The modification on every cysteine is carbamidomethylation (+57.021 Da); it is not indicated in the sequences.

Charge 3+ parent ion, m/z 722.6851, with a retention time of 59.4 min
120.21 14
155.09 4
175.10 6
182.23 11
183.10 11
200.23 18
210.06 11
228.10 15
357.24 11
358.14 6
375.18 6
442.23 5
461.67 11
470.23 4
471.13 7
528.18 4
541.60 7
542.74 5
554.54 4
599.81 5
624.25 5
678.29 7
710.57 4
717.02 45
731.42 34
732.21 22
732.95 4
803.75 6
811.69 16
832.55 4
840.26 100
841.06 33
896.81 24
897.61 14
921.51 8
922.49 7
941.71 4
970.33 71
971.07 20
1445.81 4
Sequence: QVFIGCPASVADQDAFERR
Match confidence: firm, 99%
Modifications: only the fixed ones | Mass error: +0.5 ppm | Intensity explained: 70% | Cleavages seen: 7 of 18 | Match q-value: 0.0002 | Observed mass: 2165.033 Da | Stretches of unproven order: Q1-V2, P7-D12, Q13-R18
Explained peaks: F immonium = 120.21, y1 = 175.10, a2 = 200.23, b2-H2O = 210.06, b2 = 228.10, b3-H2O = 357.24, b3 = 375.18, y3-H2O = 442.23, y7++ = 461.67, b4-H2O = 470.23, b4-NH3 = 471.13, b5-NH3 = 528.18, y14+++ = 541.60, p-H2O+++ = 717.02, y13++ = 731.42, y14++ = 811.69, y15++ = 840.26, y16++ = 896.81, y7 = 921.51, y17++ = 970.33

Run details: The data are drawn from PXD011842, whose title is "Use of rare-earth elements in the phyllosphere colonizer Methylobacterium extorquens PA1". The material is from Methylorubrum extorquens PA1. The sample: strain: PA1; material: bacterial cells. Protease: trypsin. Data were collected with HCD fragmentation on Orbitrap Fusion. Fragment masses are of low resolution, good to about 0.5 m/z.